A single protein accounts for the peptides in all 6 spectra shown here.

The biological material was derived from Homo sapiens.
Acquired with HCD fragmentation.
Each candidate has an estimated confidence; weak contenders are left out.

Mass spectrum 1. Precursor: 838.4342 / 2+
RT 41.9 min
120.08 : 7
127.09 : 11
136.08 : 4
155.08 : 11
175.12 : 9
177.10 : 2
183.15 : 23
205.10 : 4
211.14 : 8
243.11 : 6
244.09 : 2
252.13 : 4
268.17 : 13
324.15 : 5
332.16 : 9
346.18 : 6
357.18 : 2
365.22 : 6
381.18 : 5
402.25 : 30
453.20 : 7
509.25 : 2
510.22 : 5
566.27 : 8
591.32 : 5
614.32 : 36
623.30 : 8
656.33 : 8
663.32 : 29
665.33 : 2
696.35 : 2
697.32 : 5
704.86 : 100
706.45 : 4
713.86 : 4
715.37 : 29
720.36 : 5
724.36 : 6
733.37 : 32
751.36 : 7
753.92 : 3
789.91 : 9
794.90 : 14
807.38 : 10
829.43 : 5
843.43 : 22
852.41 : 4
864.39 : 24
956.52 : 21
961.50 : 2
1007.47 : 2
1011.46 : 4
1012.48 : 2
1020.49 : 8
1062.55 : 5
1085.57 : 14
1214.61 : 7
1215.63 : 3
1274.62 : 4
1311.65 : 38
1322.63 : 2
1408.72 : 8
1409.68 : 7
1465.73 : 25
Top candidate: PLGPPEELQTPDGAVR
Confidence: 0.99
Annotated peaks:
120.08 : 7 ?
127.09 : 11 GP-CO internal
136.08 : 4 ?
155.08 : 11 GP internal
175.12 : 9 y1+
177.10 : 2 ?
183.15 : 23 a2+
205.10 : 4 ?
211.14 : 8 b2+
243.11 : 6 ?
244.09 : 2 DGA internal
252.13 : 4 GPP internal
268.17 : 13 b3+
324.15 : 5 PPE internal
332.16 : 9 ?
346.18 : 6 ?
357.18 : 2 ?
365.22 : 6 b4+
381.18 : 5 GPPE internal
402.25 : 30 y4+
453.20 : 7 PPEE internal
509.25 : 2 ?
510.22 : 5 ?
566.27 : 8 ?
591.32 : 5 b6+
614.32 : 36 y6+
623.30 : 8 ?
656.33 : 8 y12++
663.32 : 29 ?
665.33 : 2 ?
696.35 : 2 y13-NH3++
697.32 : 5 ?
704.86 : 100 y13++
706.45 : 4 ?
713.86 : 4 ?
715.37 : 29 y7+
720.36 : 5 b7+
724.36 : 6 y14-H2O++
733.37 : 32 y14++
751.36 : 7 ?
753.92 : 3 ?
789.91 : 9 y15++
794.90 : 14 ?
807.38 : 10 ?
829.43 : 5 p-H2O++
843.43 : 22 y8+
852.41 : 4 ?
864.39 : 24 ?
956.52 : 21 y9+
961.50 : 2 b9+
1007.47 : 2 ?
1011.46 : 4 ?
1012.48 : 2 ?
1020.49 : 8 ?
1062.55 : 5 b10+
1085.57 : 14 y10+
1214.61 : 7 y11+
1215.63 : 3 ?
1274.62 : 4 b12+
1311.65 : 38 y12+
1322.63 : 2 ?
1408.72 : 8 y13+
1409.68 : 7 ?
1465.73 : 25 y14+

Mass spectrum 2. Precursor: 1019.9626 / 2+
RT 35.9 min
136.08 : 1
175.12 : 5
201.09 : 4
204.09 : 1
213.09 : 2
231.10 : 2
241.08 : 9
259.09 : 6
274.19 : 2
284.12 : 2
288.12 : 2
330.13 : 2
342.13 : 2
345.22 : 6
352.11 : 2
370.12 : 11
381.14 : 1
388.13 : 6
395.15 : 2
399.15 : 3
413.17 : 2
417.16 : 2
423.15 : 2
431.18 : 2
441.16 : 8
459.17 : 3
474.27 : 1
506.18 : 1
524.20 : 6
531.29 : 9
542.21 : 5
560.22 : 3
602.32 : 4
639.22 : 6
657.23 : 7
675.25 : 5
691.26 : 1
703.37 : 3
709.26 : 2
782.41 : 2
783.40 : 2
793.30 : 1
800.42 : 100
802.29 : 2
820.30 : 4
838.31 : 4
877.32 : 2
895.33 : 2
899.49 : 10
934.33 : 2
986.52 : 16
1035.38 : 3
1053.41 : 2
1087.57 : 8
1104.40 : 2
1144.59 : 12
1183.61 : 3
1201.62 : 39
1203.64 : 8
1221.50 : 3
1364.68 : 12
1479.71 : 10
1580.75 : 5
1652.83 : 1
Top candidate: EEEATDYGGTSVPTAGEAVR
Confidence: 0.99
Annotated peaks:
136.08 : 1 Y immonium
175.12 : 5 y1+
201.09 : 4 EA internal
204.09 : 1 ?
213.09 : 2 ?
231.10 : 2 a2+
241.08 : 9 b2-H2O+
259.09 : 6 b2+
274.19 : 2 y2+
284.12 : 2 ?
288.12 : 2 ATD internal
330.13 : 2 EEA internal
342.13 : 2 ?
345.22 : 6 y3+
352.11 : 2 ?
370.12 : 11 b3-H2O+
381.14 : 1 ?
388.13 : 6 b3+
395.15 : 2 ?
399.15 : 3 ?
413.17 : 2 ?
417.16 : 2 EATD internal
423.15 : 2 ?
431.18 : 2 a4+
441.16 : 8 b4-H2O+
459.17 : 3 b4+
474.27 : 1 y4+
506.18 : 1 ?
524.20 : 6 ?
531.29 : 9 y5+
542.21 : 5 b5-H2O+
560.22 : 3 b5+
602.32 : 4 y6+
639.22 : 6 ?
657.23 : 7 b6-H2O+
675.25 : 5 b6+
691.26 : 1 ?
703.37 : 3 y7+
709.26 : 2 ?
782.41 : 2 y8-H2O+
783.40 : 2 y8-NH3+
793.30 : 1 ?
800.42 : 100 y8+
802.29 : 2 ?
820.30 : 4 b7-H2O+
838.31 : 4 b7+
877.32 : 2 b8-H2O+
895.33 : 2 b8+
899.49 : 10 y9+
934.33 : 2 b9-H2O+
986.52 : 16 y10+
1035.38 : 3 b10-H2O+
1053.41 : 2 b10+
1087.57 : 8 y11+
1104.40 : 2 ?
1144.59 : 12 y12+
1183.61 : 3 y13-H2O+
1201.62 : 39 y13+
1203.64 : 8 ?
1221.50 : 3 b12-H2O+
1364.68 : 12 y14+
1479.71 : 10 y15+
1580.75 : 5 y16+
1652.83 : 1 ?

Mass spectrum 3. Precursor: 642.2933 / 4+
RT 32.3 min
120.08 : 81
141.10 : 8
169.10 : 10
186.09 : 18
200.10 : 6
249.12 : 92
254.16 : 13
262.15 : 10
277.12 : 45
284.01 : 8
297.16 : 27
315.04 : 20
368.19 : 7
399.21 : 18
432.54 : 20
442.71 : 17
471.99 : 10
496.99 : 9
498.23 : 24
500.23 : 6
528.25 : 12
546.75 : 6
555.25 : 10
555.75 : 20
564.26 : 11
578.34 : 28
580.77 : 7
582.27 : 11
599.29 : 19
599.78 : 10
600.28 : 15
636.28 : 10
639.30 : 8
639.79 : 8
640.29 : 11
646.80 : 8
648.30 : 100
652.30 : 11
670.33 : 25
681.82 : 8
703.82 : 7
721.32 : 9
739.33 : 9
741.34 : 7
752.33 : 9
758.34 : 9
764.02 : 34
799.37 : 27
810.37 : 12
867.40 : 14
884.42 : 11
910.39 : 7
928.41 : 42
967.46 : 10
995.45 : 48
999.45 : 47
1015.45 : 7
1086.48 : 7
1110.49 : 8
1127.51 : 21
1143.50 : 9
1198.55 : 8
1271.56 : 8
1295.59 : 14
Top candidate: FEPRPGEDSAGQPAQAEEAAEHSR
Confidence: 0.99
Annotated peaks:
120.08 : 81 F immonium
141.10 : 8 PA-CO internal
169.10 : 10 PA internal
186.09 : 18 ?
200.10 : 6 AQ internal
249.12 : 92 a2+
254.16 : 13 PR internal
262.15 : 10 y2+
277.12 : 45 b2+
284.01 : 8 ?
297.16 : 27 QPA internal
315.04 : 20 ?
368.19 : 7 PAQA internal
399.21 : 18 y3+
432.54 : 20 y12+++
442.71 : 17 ?
471.99 : 10 ?
496.99 : 9 ?
498.23 : 24 ?
500.23 : 6 y9++
528.25 : 12 y4+
546.75 : 6 ?
555.25 : 10 y10-H2O++
555.75 : 20 y10-NH3++
564.26 : 11 y10++
578.34 : 28 ?
580.77 : 7 ?
582.27 : 11 ?
599.29 : 19 y5+
599.78 : 10 y11++
600.28 : 15 ?
636.28 : 10 b12++
639.30 : 8 y12-H2O++
639.79 : 8 y12-NH3++
640.29 : 11 y12-NH3++ isotope
646.80 : 8 ?
648.30 : 100 y12++
652.30 : 11 PRPGED internal
670.33 : 25 y6+
681.82 : 8 ?
703.82 : 7 y13-NH3++
721.32 : 9 ?
739.33 : 9 ?
741.34 : 7 ?
752.33 : 9 ?
758.34 : 9 ?
764.02 : 34 y22+++
799.37 : 27 y7+
810.37 : 12 ?
867.40 : 14 ?
884.42 : 11 ?
910.39 : 7 ?
928.41 : 42 b8+
967.46 : 10 ?
995.45 : 48 ?
999.45 : 47 y9+
1015.45 : 7 b9+
1086.48 : 7 b10+
1110.49 : 8 y10-NH3+
1127.51 : 21 y10+
1143.50 : 9 b11+
1198.55 : 8 y11+
1271.56 : 8 b12+
1295.59 : 14 y12+

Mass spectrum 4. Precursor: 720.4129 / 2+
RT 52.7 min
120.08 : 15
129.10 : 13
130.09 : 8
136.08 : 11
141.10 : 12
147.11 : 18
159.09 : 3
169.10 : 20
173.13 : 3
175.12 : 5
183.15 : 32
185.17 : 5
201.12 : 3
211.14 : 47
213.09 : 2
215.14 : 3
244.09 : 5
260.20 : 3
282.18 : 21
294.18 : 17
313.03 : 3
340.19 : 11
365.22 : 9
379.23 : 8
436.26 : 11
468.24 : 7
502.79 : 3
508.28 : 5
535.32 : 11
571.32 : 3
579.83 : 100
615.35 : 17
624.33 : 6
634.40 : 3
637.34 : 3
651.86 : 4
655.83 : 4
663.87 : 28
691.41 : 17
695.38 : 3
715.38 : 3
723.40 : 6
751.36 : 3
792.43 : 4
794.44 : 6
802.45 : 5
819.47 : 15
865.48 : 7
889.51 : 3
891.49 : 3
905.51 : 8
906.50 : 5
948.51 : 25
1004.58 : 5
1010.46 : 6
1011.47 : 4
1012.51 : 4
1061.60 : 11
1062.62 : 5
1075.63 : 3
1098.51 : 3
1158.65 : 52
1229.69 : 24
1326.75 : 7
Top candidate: IPAPLEQGVVAAFK
Confidence: 0.99
Annotated peaks:
120.08 : 15 F immonium
129.10 : 13 y1-H2O+
130.09 : 8 y1-NH3+
136.08 : 11 ?
141.10 : 12 PA-CO internal
147.11 : 18 y1+
159.09 : 3 ?
169.10 : 20 PA internal
173.13 : 3 ?
175.12 : 5 ?
183.15 : 32 a2+
185.17 : 5 ?
201.12 : 3 ?
211.14 : 47 b2+
213.09 : 2 ?
215.14 : 3 ?
244.09 : 5 ?
260.20 : 3 ?
282.18 : 21 b3+
294.18 : 17 y2+
313.03 : 3 ?
340.19 : 11 PLE internal
365.22 : 9 y3+
379.23 : 8 b4+
436.26 : 11 y4+
468.24 : 7 PLEQ internal
502.79 : 3 ?
508.28 : 5 ?
535.32 : 11 y5+
571.32 : 3 ?
579.83 : 100 y11++
615.35 : 17 y12++
624.33 : 6 PLEQGV internal
634.40 : 3 y6+
637.34 : 3 ?
651.86 : 4 ?
655.83 : 4 ?
663.87 : 28 y13++
691.41 : 17 y7+
695.38 : 3 ?
715.38 : 3 ?
723.40 : 6 ?
751.36 : 3 ?
792.43 : 4 ?
794.44 : 6 ?
802.45 : 5 y8-NH3+
819.47 : 15 y8+
865.48 : 7 ?
889.51 : 3 ?
891.49 : 3 ?
905.51 : 8 b9+
906.50 : 5 ?
948.51 : 25 y9+
1004.58 : 5 b10+
1010.46 : 6 ?
1011.47 : 4 ?
1012.51 : 4 ?
1061.60 : 11 y10+
1062.62 : 5 ?
1075.63 : 3 ?
1098.51 : 3 ?
1158.65 : 52 y11+
1229.69 : 24 y12+
1326.75 : 7 y13+

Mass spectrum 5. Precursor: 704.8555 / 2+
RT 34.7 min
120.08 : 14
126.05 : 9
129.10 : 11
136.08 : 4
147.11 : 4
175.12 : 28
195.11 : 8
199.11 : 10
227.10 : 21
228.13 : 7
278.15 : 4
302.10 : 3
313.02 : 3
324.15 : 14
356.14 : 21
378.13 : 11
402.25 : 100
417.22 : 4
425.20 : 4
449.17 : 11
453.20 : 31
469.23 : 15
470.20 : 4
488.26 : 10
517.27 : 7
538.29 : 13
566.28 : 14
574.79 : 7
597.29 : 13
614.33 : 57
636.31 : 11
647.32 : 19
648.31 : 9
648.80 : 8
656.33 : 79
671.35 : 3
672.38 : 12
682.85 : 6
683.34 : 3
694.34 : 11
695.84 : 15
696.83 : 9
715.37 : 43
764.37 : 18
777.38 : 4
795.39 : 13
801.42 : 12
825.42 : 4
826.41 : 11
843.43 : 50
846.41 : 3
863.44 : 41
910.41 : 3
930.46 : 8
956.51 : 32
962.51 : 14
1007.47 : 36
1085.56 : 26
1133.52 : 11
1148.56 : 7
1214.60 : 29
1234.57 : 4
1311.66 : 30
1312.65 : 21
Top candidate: PPEELQTPDGAVR
Confidence: 0.99
Annotated peaks:
120.08 : 14 ?
126.05 : 9 ?
129.10 : 11 ?
136.08 : 4 ?
147.11 : 4 ?
175.12 : 28 y1+
195.11 : 8 b2+
199.11 : 10 TP internal
227.10 : 21 PE internal
228.13 : 7 GAV internal
278.15 : 4 ?
302.10 : 3 ?
313.02 : 3 ?
324.15 : 14 b3+
356.14 : 21 PEE internal
378.13 : 11 ?
402.25 : 100 y4+
417.22 : 4 ?
425.20 : 4 a4+
449.17 : 11 ?
453.20 : 31 b4+
469.23 : 15 PEEL internal
470.20 : 4 ?
488.26 : 10 ?
517.27 : 7 y5+
538.29 : 13 a5+
566.28 : 14 b5+
574.79 : 7 ?
597.29 : 13 y6-NH3+
614.33 : 57 y6+
636.31 : 11 ?
647.32 : 19 y12-H2O++
648.31 : 9 ?
648.80 : 8 ?
656.33 : 79 y12++
671.35 : 3 ?
672.38 : 12 ?
682.85 : 6 ?
683.34 : 3 ?
694.34 : 11 b6+
695.84 : 15 p-H2O++
696.83 : 9 ?
715.37 : 43 y7+
764.37 : 18 ?
777.38 : 4 b7-H2O+
795.39 : 13 b7+
801.42 : 12 ?
825.42 : 4 y8-H2O+
826.41 : 11 y8-NH3+
843.43 : 50 y8+
846.41 : 3 ?
863.44 : 41 ?
910.41 : 3 ?
930.46 : 8 ?
956.51 : 32 y9+
962.51 : 14 ?
1007.47 : 36 b9+
1085.56 : 26 y10+
1133.52 : 11 ?
1148.56 : 7 ?
1214.60 : 29 y11+
1234.57 : 4 ?
1311.66 : 30 y12+
1312.65 : 21 ?

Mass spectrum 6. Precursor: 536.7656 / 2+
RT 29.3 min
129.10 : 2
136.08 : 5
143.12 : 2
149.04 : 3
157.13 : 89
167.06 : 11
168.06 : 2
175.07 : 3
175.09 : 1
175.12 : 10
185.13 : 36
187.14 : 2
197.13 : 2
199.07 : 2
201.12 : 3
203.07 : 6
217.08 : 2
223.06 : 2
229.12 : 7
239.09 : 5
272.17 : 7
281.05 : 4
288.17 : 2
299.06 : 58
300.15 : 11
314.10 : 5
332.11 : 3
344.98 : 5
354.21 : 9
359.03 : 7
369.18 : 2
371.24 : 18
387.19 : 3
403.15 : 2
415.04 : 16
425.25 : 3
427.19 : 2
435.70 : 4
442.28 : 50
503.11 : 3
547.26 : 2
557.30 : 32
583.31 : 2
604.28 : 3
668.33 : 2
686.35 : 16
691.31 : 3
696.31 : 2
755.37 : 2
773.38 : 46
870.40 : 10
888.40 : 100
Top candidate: ALDSEDAPVR
Confidence: 0.99
Annotated peaks:
129.10 : 2 ?
136.08 : 5 ?
143.12 : 2 ?
149.04 : 3 ?
157.13 : 89 a2+
167.06 : 11 ?
168.06 : 2 ?
175.07 : 3 DS-CO internal
175.09 : 1 ?
175.12 : 10 y1+
185.13 : 36 b2+
187.14 : 2 ?
197.13 : 2 PV internal
199.07 : 2 SE-H2O internal
201.12 : 3 LD-CO internal
203.07 : 6 DS internal
217.08 : 2 SE internal
223.06 : 2 ?
229.12 : 7 LD internal
239.09 : 5 ?
272.17 : 7 ?
281.05 : 4 ?
288.17 : 2 ?
299.06 : 58 ?
300.15 : 11 b3+
314.10 : 5 DSE-H2O internal
332.11 : 3 DSE internal
344.98 : 5 ?
354.21 : 9 y3-NH3+
359.03 : 7 ?
369.18 : 2 b4-H2O+
371.24 : 18 y3+
387.19 : 3 b4+
403.15 : 2 SEDA internal
415.04 : 16 ?
425.25 : 3 y4-NH3+
427.19 : 2 ?
435.70 : 4 y8-H2O++
442.28 : 50 y4+
503.11 : 3 ?
547.26 : 2 ?
557.30 : 32 y5+
583.31 : 2 ?
604.28 : 3 ?
668.33 : 2 y6-H2O+
686.35 : 16 y6+
691.31 : 3 ?
696.31 : 2 ?
755.37 : 2 y7-H2O+
773.38 : 46 y7+
870.40 : 10 y8-H2O+
888.40 : 100 y8+

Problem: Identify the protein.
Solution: Tigger transposable element-derived protein 5 (TIGD5, Q53EQ6).

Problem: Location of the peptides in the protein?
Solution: ALDSEDAPVR (371-380), PLGPPEELQTPDGAVR (385-400), PPEELQTPDGAVR (388-400), IPAPLEQGVVAAFK (413-426), FEPRPGEDSAGQPAQAEEAAEHSR (485-508), EEEATDYGGTSVPTAGEAVR (574-593).

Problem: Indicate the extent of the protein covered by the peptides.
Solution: Of 642 residues, they cover 84 (13%).